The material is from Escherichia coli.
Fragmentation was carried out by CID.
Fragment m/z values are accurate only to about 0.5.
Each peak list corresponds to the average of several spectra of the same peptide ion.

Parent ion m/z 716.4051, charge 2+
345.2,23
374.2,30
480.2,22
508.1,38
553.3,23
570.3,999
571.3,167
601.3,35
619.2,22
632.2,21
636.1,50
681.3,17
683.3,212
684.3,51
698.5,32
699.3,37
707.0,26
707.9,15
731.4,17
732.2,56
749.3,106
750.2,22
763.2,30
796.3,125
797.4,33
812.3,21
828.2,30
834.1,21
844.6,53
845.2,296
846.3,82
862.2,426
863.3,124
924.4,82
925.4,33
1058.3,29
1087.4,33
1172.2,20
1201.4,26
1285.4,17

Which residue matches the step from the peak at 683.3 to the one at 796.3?
gap=113.0; residue=leucine or isoleucine (L/I); residue mass=113.1

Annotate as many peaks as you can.
570.3: y(5); 862.2: b(7); 845.2: b(7)-NH3; 683.3: y(6); 571.3: y(5) 13C; 796.3: y(7); 863.3: b(7) 13C; 749.3: b(6); 846.3: b(7)-NH3 13C; 924.4: y(8); 732.2: b(6)-NH3; 684.3: y(6) 13C; 636.1: b(5); 508.1: b(4); 601.3: y(10)(2+); 797.4: y(7) 13C; 1087.4: y(9); 925.4: y(8) 13C; 374.2: y(3); 1058.3: b(9); 1201.4: y(10); 345.2: b(3); 553.3: y(5)-NH3; 750.2: b(6) 13C; 480.2: a(4); 619.2: b(5)-NH3; 1285.4: b(11)

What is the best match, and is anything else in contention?
MVNYQLIPVNLK
ID confidence: 0.99

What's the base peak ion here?
The ion at m/z 570.3 is y(5), corresponding to the last 5 residues (PVNLK), charge 1+.

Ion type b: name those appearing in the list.
b3, b4, b5, b6, b7, b9 and b11.